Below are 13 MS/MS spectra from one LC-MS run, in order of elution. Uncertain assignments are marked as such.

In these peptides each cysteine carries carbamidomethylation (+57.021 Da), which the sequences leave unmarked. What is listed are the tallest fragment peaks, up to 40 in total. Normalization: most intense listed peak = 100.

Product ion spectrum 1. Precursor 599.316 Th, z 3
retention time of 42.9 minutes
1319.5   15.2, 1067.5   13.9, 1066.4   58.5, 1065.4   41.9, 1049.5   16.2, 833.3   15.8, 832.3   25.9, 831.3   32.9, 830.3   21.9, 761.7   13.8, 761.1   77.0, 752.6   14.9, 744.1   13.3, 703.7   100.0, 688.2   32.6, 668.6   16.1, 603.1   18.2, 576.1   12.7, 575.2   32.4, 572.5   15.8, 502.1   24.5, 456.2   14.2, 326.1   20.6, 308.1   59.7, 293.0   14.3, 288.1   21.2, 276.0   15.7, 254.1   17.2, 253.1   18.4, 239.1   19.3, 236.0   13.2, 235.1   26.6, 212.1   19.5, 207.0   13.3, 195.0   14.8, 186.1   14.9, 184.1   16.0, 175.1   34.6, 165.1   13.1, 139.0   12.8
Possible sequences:
1. M[+15.9949]KDALRPHE[+14.0157]LSQGQR 90%
Elemental formula: C74H126N26O24S; Bonds covered: 6 of 14; From protein: Uncharacterized protein ORF127 (ORF127, F1D1F0); Residues the ladder does not order: M1-K2, A4-R6, P7-H8, L10-Q14
Annotation:
1319.5   15.2 (unknown), 1067.5   13.9 (unknown), 1066.4   58.5 (unknown), 1065.4   41.9 (y9), 1049.5   16.2 (unknown), 833.3   15.8 (unknown), 832.3   25.9 (unknown), 831.3   32.9 (y7), 830.3   21.9 (unknown), 761.7   13.8 (unknown), 761.1   77.0 (y13++), 752.6   14.9 (unknown), 744.1   13.3 (unknown), 703.7   100.0 (y12++), 688.2   32.6 (y6), 668.6   16.1 (unknown), 603.1   18.2 (unknown), 576.1   12.7 (unknown), 575.2   32.4 (y5 or b5), 572.5   15.8 (unknown), 502.1   24.5 (unknown), 456.2   14.2 (unknown), 326.1   20.6 (unknown), 308.1   59.7 (unknown), 293.0   14.3 (unknown), 288.1   21.2 (b5++ or y5++), 276.0   15.7 (b2), 254.1   17.2 (unknown), 253.1   18.4 (unknown), 239.1   19.3 (unknown), 236.0   13.2 (unknown), 235.1   26.6 (unknown), 212.1   19.5 (unknown), 207.0   13.3 (unknown), 195.0   14.8 (unknown), 186.1   14.9 (unknown), 184.1   16.0 (unknown), 175.1   34.6 (y1), 165.1   13.1 (unknown), 139.0   12.8 (b2++)

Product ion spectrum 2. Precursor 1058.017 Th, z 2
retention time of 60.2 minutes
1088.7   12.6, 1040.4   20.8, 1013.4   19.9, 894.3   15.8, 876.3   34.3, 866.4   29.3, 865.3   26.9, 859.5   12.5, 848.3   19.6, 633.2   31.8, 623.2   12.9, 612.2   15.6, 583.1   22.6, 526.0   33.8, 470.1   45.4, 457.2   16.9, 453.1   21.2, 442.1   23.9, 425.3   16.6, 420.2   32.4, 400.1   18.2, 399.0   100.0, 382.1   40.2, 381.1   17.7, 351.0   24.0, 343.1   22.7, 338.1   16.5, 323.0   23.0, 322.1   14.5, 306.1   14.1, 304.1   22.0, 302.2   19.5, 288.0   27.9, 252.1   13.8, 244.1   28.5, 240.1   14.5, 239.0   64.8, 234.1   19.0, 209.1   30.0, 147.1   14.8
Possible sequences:
1. FNHAISNLDNINENVN[+0.9840]ASK 60%
2. another sequence or form 40%
Annotation:
1088.7   12.6 (unknown), 1040.4   20.8 (unknown), 1013.4   19.9 (unknown), 894.3   15.8 (unknown), 876.3   34.3 (y8), 866.4   29.3 (unknown), 865.3   26.9 (unknown), 859.5   12.5 (unknown), 848.3   19.6 (b15++), 633.2   31.8 (y6), 623.2   12.9 (unknown), 612.2   15.6 (unknown), 583.1   22.6 (b5), 526.0   33.8 (unknown), 470.1   45.4 (b4), 457.2   16.9 (unknown), 453.1   21.2 (b4-NH3), 442.1   23.9 (a4), 425.3   16.6 (unknown), 420.2   32.4 (y4), 400.1   18.2 (b3 isotope), 399.0   100.0 (b3), 382.1   40.2 (b3-NH3), 381.1   17.7 (b3-H2O), 351.0   24.0 (unknown), 343.1   22.7 (unknown), 338.1   16.5 (unknown), 323.0   23.0 (unknown), 322.1   14.5 (unknown), 306.1   14.1 (unknown), 304.1   22.0 (unknown), 302.2   19.5 (unknown), 288.0   27.9 (y3-NH3), 252.1   13.8 (unknown), 244.1   28.5 (b2-H2O), 240.1   14.5 (unknown), 239.0   64.8 (unknown), 234.1   19.0 (y2), 209.1   30.0 (unknown), 147.1   14.8 (y1)

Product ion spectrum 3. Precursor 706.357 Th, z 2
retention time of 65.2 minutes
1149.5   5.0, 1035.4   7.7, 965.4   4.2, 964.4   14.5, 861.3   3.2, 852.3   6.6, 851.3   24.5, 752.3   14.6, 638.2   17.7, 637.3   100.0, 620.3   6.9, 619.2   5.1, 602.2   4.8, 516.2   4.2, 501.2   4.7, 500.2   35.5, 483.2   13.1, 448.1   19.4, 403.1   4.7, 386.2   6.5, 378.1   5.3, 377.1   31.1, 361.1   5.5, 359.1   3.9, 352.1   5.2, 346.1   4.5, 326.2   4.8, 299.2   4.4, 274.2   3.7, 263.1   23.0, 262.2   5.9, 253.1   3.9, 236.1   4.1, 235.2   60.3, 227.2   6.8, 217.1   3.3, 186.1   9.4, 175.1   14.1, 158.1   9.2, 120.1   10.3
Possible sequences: unassigned

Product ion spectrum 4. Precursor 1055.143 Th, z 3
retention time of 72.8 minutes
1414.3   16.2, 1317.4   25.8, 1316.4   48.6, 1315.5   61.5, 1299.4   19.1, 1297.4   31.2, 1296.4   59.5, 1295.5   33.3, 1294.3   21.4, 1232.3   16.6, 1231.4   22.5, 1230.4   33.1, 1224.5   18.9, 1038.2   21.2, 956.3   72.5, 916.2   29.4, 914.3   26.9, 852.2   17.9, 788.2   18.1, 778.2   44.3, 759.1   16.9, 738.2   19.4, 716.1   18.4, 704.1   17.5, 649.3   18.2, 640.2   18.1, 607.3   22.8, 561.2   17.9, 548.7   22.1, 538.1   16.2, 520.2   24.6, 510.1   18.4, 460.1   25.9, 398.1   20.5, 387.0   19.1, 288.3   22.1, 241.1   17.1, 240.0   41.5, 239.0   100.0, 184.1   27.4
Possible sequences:
1. QQMTNLHAGDQAYMFLPSDTHSETGQGAK 80%
2. another sequence or form 20%
Annotation:
1414.3   16.2 (unknown), 1317.4   25.8 (unknown), 1316.4   48.6 (unknown), 1315.5   61.5 (unknown), 1299.4   19.1 (unknown), 1297.4   31.2 (y13-H2O isotope), 1296.4   59.5 (y13-H2O), 1295.5   33.3 (b12), 1294.3   21.4 (unknown), 1232.3   16.6 (unknown), 1231.4   22.5 (unknown), 1230.4   33.1 (unknown), 1224.5   18.9 (b11 or y23++), 1038.2   21.2 (unknown), 956.3   72.5 (unknown), 916.2   29.4 (unknown), 914.3   26.9 (y9), 852.2   17.9 (unknown), 788.2   18.1 (y15++), 778.2   44.3 (unknown), 759.1   16.9 (unknown), 738.2   19.4 (unknown), 716.1   18.4 (b6), 704.1   17.5 (unknown), 649.3   18.2 (unknown), 640.2   18.1 (unknown), 607.3   22.8 (unknown), 561.2   17.9 (y6), 548.7   22.1 (b10++), 538.1   16.2 (unknown), 520.2   24.6 (unknown), 510.1   18.4 (unknown), 460.1   25.9 (y5), 398.1   20.5 (unknown), 387.0   19.1 (unknown), 288.3   22.1 (unknown), 241.1   17.1 (unknown), 240.0   41.5 (unknown), 239.0   100.0 (b2-H2O), 184.1   27.4 (unknown)

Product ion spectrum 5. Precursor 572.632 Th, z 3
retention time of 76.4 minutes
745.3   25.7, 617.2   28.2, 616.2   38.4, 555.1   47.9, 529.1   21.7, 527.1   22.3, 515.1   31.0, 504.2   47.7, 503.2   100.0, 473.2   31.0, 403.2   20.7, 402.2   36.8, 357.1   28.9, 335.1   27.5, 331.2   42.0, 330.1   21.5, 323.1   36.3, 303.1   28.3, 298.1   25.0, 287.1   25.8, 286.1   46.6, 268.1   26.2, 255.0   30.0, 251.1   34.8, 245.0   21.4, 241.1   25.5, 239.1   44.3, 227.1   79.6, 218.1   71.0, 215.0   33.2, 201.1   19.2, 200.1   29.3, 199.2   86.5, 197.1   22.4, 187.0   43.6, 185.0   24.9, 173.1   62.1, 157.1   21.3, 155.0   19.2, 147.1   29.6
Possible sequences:
1. ILAE[+14.0157]DEDGNEITALAK 25%
2. ILAEDE[+14.0157]DGNEITALAK 25%
3. ILAEDEDGNE[+14.0157]ITALAK 20%
4. ILAED[+14.0157]EDGNEITALAK 10%
5. another sequence or form 20%
Annotation under the best match:
745.3   25.7 (y7 or y14++), 617.2   28.2 (unknown), 616.2   38.4 (y6), 555.1   47.9 (unknown), 529.1   21.7 (unknown), 527.1   22.3 (unknown), 515.1   31.0 (unknown), 504.2   47.7 (unknown), 503.2   100.0 (y5), 473.2   31.0 (unknown), 403.2   20.7 (unknown), 402.2   36.8 (y4), 357.1   28.9 (unknown), 335.1   27.5 (unknown), 331.2   42.0 (y3), 330.1   21.5 (unknown), 323.1   36.3 (unknown), 303.1   28.3 (unknown), 298.1   25.0 (b3), 287.1   25.8 (unknown), 286.1   46.6 (unknown), 268.1   26.2 (unknown), 255.0   30.0 (unknown), 251.1   34.8 (unknown), 245.0   21.4 (unknown), 241.1   25.5 (unknown), 239.1   44.3 (unknown), 227.1   79.6 (b2), 218.1   71.0 (y2), 215.0   33.2 (unknown), 201.1   19.2 (unknown), 200.1   29.3 (unknown), 199.2   86.5 (a2), 197.1   22.4 (unknown), 187.0   43.6 (unknown), 185.0   24.9 (unknown), 173.1   62.1 (unknown), 157.1   21.3 (unknown), 155.0   19.2 (unknown), 147.1   29.6 (y1)

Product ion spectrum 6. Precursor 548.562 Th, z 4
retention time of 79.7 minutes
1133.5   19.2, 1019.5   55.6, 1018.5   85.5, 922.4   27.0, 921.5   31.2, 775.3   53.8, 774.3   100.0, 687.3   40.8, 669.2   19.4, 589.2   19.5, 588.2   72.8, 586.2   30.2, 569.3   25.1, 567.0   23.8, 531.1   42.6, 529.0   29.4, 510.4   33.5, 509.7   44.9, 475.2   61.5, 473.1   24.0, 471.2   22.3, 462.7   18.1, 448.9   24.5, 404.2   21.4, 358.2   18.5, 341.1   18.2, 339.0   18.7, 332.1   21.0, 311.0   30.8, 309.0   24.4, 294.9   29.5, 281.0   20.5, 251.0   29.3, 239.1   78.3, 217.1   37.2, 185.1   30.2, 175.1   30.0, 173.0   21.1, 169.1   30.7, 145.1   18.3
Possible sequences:
1. KTGAIN[+0.9840]TTTAVNPFSVLATKR 85%
2. KTGAINTTTAVN[+0.9840]PFSVLATKR 10%
Elemental formula: C96H163N27O31; Bonds covered: 11 of 20; From protein: Putative major head protein (ORF122, F1D1E5); Residues the ladder does not order: K1-A4, T7-V11, S15-V16, T19-K20
Annotation under the best match:
1133.5   19.2 (unknown), 1019.5   55.6 (y9 isotope), 1018.5   85.5 (y9), 922.4   27.0 (unknown), 921.5   31.2 (y8), 775.3   53.8 (y7 isotope), 774.3   100.0 (y7), 687.3   40.8 (y6 or b7), 669.2   19.4 (b7-H2O or y6-H2O), 589.2   19.5 (y5 isotope), 588.2   72.8 (y5), 586.2   30.2 (b6), 569.3   25.1 (unknown), 567.0   23.8 (y10++), 531.1   42.6 (unknown), 529.0   29.4 (unknown), 510.4   33.5 (unknown), 509.7   44.9 (y9++), 475.2   61.5 (y4), 473.1   24.0 (unknown), 471.2   22.3 (b5), 462.7   18.1 (unknown), 448.9   24.5 (unknown), 404.2   21.4 (y3), 358.2   18.5 (b4), 341.1   18.2 (b4-NH3), 339.0   18.7 (unknown), 332.1   21.0 (unknown), 311.0   30.8 (unknown), 309.0   24.4 (unknown), 294.9   29.5 (y5++), 281.0   20.5 (unknown), 251.0   29.3 (unknown), 239.1   78.3 (unknown), 217.1   37.2 (unknown), 185.1   30.2 (unknown), 175.1   30.0 (y1), 173.0   21.1 (unknown), 169.1   30.7 (unknown), 145.1   18.3 (unknown)

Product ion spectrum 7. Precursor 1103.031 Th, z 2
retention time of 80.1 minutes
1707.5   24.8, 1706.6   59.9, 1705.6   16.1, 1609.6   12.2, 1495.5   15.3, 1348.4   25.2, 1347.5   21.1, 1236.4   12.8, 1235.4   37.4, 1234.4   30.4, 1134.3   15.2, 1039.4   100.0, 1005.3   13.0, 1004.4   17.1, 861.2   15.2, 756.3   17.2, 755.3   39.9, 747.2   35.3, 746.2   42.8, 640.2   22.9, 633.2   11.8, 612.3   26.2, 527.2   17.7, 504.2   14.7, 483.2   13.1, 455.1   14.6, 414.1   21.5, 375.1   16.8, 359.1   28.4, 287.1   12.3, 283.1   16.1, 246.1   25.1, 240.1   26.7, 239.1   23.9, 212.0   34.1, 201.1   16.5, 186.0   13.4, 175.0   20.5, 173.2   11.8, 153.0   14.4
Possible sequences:
1. VTGQNPNFLTEE[+14.0157]DIEEEAR 80%
2. VTGQNPNFLTE[+14.0157]EDIEEEAR 5%
3. another sequence or form 15%
From protein: Uncharacterized protein ORF126 (ORF126, F1D1E9)
Annotation under the best match:
1707.5   24.8 (unknown), 1706.6   59.9 (unknown), 1705.6   16.1 (y14), 1609.6   12.2 (unknown), 1495.5   15.3 (unknown), 1348.4   25.2 (unknown), 1347.5   21.1 (y11), 1236.4   12.8 (unknown), 1235.4   37.4 (unknown), 1234.4   30.4 (y10), 1134.3   15.2 (unknown), 1039.4   100.0 (unknown), 1005.3   13.0 (y8 isotope), 1004.4   17.1 (y8), 861.2   15.2 (y7), 756.3   17.2 (unknown), 755.3   39.9 (unknown), 747.2   35.3 (unknown), 746.2   42.8 (y6), 640.2   22.9 (unknown), 633.2   11.8 (y5), 612.3   26.2 (unknown), 527.2   17.7 (unknown), 504.2   14.7 (y4), 483.2   13.1 (b5-NH3), 455.1   14.6 (unknown), 414.1   21.5 (unknown), 375.1   16.8 (y3), 359.1   28.4 (unknown), 287.1   12.3 (unknown), 283.1   16.1 (unknown), 246.1   25.1 (y2), 240.1   26.7 (b3-H2O), 239.1   23.9 (unknown), 212.0   34.1 (unknown), 201.1   16.5 (b2), 186.0   13.4 (unknown), 175.0   20.5 (y1), 173.2   11.8 (a2), 153.0   14.4 (unknown)

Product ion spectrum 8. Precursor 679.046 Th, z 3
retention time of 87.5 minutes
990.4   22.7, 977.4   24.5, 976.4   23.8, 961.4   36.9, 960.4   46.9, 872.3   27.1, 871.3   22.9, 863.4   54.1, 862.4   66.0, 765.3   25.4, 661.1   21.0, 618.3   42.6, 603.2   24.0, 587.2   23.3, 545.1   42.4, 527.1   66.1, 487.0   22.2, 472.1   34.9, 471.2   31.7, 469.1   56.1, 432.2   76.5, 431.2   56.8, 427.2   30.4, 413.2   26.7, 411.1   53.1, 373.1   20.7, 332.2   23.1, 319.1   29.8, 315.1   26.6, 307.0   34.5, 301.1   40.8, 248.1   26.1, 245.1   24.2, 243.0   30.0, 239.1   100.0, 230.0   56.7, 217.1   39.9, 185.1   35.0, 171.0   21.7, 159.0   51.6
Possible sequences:
1. KTGAIN[+0.9840]TTTAVNPFSVLATK 75%
2. KTGAINTTTAVN[+0.9840]PFSVLATK 5%
3. another sequence or form 20%
From protein: Putative major head protein (ORF122, F1D1E5)
Annotation under the best match:
990.4   22.7 (unknown), 977.4   24.5 (unknown), 976.4   23.8 (y9), 961.4   36.9 (unknown), 960.4   46.9 (b10), 872.3   27.1 (b9-NH3), 871.3   22.9 (b9-H2O), 863.4   54.1 (unknown), 862.4   66.0 (y8), 765.3   25.4 (y7), 661.1   21.0 (unknown), 618.3   42.6 (y6), 603.2   24.0 (unknown), 587.2   23.3 (b12++), 545.1   42.4 (unknown), 527.1   66.1 (unknown), 487.0   22.2 (unknown), 472.1   34.9 (unknown), 471.2   31.7 (b5), 469.1   56.1 (unknown), 432.2   76.5 (y4), 431.2   56.8 (unknown), 427.2   30.4 (unknown), 413.2   26.7 (unknown), 411.1   53.1 (unknown), 373.1   20.7 (unknown), 332.2   23.1 (unknown), 319.1   29.8 (y3), 315.1   26.6 (unknown), 307.0   34.5 (unknown), 301.1   40.8 (unknown), 248.1   26.1 (y2), 245.1   24.2 (unknown), 243.0   30.0 (unknown), 239.1   100.0 (unknown), 230.0   56.7 (b2), 217.1   39.9 (unknown), 185.1   35.0 (unknown), 171.0   21.7 (unknown), 159.0   51.6 (unknown)

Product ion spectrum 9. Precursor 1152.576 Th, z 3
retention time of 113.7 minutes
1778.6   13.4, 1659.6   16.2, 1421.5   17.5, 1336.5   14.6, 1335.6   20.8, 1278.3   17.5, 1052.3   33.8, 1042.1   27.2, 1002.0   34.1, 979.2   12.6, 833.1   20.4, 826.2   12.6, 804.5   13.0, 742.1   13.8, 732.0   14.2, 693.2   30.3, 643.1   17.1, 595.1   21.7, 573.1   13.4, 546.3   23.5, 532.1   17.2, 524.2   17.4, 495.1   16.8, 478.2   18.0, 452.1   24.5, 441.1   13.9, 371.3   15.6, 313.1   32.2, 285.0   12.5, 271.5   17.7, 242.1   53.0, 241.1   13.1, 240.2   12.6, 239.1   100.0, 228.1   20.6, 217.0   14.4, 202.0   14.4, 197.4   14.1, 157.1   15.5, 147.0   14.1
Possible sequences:
1. AIGALNLNSSEQGTASYNSLEGQTNLQFHYVK picked at isotope +1 45%
2. another sequence or form 55%
Annotation:
1778.6   13.4 (unknown), 1659.6   16.2 (unknown), 1421.5   17.5 (unknown), 1336.5   14.6 (unknown), 1335.6   20.8 (y24-H2O++), 1278.3   17.5 (unknown), 1052.3   33.8 (b21-H2O++), 1042.1   27.2 (unknown), 1002.0   34.1 (unknown), 979.2   12.6 (unknown), 833.1   20.4 (unknown), 826.2   12.6 (unknown), 804.5   13.0 (y6-NH3), 742.1   13.8 (unknown), 732.0   14.2 (unknown), 693.2   30.3 (y5), 643.1   17.1 (unknown), 595.1   21.7 (unknown), 573.1   13.4 (unknown), 546.3   23.5 (y4), 532.1   17.2 (unknown), 524.2   17.4 (unknown), 495.1   16.8 (unknown), 478.2   18.0 (unknown), 452.1   24.5 (unknown), 441.1   13.9 (unknown), 371.3   15.6 (unknown), 313.1   32.2 (b4), 285.0   12.5 (unknown), 271.5   17.7 (unknown), 242.1   53.0 (b3), 241.1   13.1 (unknown), 240.2   12.6 (unknown), 239.1   100.0 (unknown), 228.1   20.6 (y2-H2O), 217.0   14.4 (unknown), 202.0   14.4 (unknown), 197.4   14.1 (unknown), 157.1   15.5 (a2 or b4++), 147.0   14.1 (y1)

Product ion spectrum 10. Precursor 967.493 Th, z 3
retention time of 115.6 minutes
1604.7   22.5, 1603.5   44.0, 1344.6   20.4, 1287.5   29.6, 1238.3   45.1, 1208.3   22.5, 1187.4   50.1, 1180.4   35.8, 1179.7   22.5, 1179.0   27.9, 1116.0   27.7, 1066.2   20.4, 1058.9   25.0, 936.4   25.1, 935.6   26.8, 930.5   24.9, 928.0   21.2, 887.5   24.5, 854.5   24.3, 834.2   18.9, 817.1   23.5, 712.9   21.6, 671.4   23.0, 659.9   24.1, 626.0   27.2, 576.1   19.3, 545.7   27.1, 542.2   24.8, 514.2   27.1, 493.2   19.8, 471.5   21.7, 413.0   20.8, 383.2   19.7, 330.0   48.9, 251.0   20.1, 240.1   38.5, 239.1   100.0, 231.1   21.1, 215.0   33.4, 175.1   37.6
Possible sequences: unidentified

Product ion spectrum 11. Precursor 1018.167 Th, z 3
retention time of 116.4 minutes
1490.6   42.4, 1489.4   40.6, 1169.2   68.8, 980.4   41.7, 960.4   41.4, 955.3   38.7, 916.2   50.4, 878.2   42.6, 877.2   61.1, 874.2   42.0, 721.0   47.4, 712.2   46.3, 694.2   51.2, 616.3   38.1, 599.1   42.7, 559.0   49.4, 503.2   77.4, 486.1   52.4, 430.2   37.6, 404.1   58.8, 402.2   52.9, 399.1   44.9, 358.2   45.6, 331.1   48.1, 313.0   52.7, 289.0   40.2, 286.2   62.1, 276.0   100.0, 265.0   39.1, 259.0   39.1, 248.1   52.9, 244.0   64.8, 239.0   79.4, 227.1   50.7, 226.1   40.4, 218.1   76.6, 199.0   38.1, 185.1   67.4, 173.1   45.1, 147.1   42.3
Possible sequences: no peptide assigned

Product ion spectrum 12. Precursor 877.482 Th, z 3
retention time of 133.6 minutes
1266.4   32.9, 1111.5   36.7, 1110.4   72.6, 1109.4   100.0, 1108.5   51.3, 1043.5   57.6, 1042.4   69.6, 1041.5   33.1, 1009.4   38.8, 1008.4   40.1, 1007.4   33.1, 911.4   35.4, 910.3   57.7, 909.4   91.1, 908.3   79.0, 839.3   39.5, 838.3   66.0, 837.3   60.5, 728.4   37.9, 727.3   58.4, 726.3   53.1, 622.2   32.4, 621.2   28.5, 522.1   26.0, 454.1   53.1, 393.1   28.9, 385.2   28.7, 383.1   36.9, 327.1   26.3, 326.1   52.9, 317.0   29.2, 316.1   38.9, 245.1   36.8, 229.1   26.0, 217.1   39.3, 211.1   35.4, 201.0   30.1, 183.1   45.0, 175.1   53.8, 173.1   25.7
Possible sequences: no peptide assigned

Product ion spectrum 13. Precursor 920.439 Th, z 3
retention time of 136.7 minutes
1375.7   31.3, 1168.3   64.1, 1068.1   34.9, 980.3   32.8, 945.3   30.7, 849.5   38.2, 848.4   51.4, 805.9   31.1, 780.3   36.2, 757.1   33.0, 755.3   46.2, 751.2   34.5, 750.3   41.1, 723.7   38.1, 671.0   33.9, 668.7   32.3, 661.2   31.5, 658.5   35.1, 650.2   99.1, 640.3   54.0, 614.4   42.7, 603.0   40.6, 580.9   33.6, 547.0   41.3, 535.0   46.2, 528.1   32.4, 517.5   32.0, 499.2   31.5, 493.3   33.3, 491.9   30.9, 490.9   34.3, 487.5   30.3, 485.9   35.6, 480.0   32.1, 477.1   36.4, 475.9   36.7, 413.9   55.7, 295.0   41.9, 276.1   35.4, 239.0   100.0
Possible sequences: no peptide assigned

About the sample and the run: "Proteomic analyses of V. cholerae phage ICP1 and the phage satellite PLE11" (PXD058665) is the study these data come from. Species in the dataset: Vibrio cholerae O1 biovar El Tor str. N16961 and Vibrio phage ICP1_2006_E. Conditions of this sample: strain: ICP1_2006_Dha_E deltaCRISPR deltacas2-3; material: purified ICP1 virions; genotype: PLE-negative host; treatment: infection with ICP1_2006_Dha_E deltaCRISPR deltacas2-3 at MOI 2.5. Proteins were proteolysed with trypsin. How were the spectra acquired? On Orbitrap Fusion Lumos, using HCD. MS2 resolution: low (0.5 m/z tolerance).